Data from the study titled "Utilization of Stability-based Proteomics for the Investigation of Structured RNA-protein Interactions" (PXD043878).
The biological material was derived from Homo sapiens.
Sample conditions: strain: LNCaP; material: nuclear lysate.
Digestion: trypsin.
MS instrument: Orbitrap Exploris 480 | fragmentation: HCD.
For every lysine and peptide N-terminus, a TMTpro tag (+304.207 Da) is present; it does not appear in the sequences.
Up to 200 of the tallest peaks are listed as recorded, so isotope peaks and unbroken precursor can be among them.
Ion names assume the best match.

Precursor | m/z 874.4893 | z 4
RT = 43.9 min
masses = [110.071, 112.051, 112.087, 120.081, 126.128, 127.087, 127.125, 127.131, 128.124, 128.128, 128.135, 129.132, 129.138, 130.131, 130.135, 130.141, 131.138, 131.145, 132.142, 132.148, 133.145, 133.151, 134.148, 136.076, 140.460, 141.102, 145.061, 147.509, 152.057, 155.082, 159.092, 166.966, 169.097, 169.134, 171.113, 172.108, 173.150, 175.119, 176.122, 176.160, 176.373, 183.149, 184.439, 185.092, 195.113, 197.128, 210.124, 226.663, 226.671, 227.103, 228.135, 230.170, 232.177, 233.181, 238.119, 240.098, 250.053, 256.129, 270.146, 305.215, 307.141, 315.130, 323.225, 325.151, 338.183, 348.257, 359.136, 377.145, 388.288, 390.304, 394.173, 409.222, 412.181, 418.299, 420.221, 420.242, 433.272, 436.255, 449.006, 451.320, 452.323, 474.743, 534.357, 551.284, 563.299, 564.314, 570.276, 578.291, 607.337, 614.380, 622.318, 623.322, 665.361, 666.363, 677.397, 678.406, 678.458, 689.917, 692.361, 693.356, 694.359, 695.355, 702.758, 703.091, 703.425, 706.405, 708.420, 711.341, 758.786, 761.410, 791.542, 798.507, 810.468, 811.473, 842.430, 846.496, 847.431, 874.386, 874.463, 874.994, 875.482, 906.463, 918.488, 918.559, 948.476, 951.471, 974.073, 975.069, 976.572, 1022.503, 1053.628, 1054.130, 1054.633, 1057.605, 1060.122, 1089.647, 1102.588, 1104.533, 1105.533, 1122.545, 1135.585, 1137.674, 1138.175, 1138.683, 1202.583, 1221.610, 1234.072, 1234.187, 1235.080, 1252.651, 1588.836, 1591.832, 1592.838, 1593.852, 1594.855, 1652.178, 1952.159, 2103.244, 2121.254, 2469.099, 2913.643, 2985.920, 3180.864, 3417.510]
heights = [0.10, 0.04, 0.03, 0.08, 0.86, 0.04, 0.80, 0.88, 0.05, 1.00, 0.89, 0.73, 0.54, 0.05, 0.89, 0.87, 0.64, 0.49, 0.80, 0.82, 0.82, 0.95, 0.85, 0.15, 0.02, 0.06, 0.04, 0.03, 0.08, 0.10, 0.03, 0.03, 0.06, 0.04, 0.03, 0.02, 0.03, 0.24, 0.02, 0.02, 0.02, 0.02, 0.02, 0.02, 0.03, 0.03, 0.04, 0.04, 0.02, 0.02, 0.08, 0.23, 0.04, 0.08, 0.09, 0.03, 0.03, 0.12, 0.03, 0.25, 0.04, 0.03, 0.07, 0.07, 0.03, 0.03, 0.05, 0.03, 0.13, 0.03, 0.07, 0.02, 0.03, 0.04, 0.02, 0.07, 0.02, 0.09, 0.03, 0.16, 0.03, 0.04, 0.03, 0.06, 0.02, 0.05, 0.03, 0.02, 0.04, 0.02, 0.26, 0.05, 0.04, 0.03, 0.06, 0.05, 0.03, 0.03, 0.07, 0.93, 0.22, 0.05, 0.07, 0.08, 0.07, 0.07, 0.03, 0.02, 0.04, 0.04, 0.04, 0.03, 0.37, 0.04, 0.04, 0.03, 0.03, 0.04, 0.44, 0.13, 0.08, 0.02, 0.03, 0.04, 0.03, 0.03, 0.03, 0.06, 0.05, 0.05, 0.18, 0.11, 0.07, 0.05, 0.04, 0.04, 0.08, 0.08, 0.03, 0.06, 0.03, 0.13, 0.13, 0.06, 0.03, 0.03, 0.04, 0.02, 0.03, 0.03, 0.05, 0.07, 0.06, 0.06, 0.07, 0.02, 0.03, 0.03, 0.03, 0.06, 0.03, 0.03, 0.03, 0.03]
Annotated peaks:
112.087 imm R-NH3
126.128 reporter ion
127.125 reporter ion
127.131 reporter ion
128.124 reporter ion
128.128 reporter ion
128.135 reporter ion
129.132 reporter ion
129.138 reporter ion
130.131 reporter ion
130.135 reporter ion
130.141 reporter ion
131.138 reporter ion
131.145 reporter ion
132.142 reporter ion
132.148 reporter ion
133.145 reporter ion
133.151 reporter ion
134.148 reporter ion
175.119 y1
176.122 y1 iso1
238.119 internal-PGT-H2O
256.129 internal-PGT
270.146 internal-APT
305.215 whole tag
315.130 internal-NAE
420.242 b1
551.284 b2
622.318 b3
623.322 b3 iso1
665.361 a4
666.363 a4 iso1
678.458 y3
693.356 b4
694.359 b4 iso1
702.758 y14³⁺
703.091 y14³⁺ iso1
703.425 y14³⁺ iso2
758.786 y16³⁺
791.542 y4
847.431 b6
948.476 b7
1053.628 y14²⁺
1054.130 y14²⁺ iso1
1054.633 y14²⁺ iso2
1104.533 b9-H2O
1105.533 b9-H2O iso1
1122.545 b9
1137.674 y16²⁺
1138.175 y16²⁺ iso1
1138.683 y16²⁺ iso2
1221.610 b10
Peptide matches:
1) DMAAPGTSSVPAPTAGNAEKLEIAKR (90%)
Formula: C133[13C]21H259N35[15N]6O47S
Monoisotopic mass: 3493.9384 Da
Explained intensity: 74%
Cleavages seen: 12 of 25
Source protein: Probable ATP-dependent RNA helicase DDX46 (DDX46, Q7L014)
Location: 829-854
Organism: Homo sapiens
Observed mass: 3493.928 Da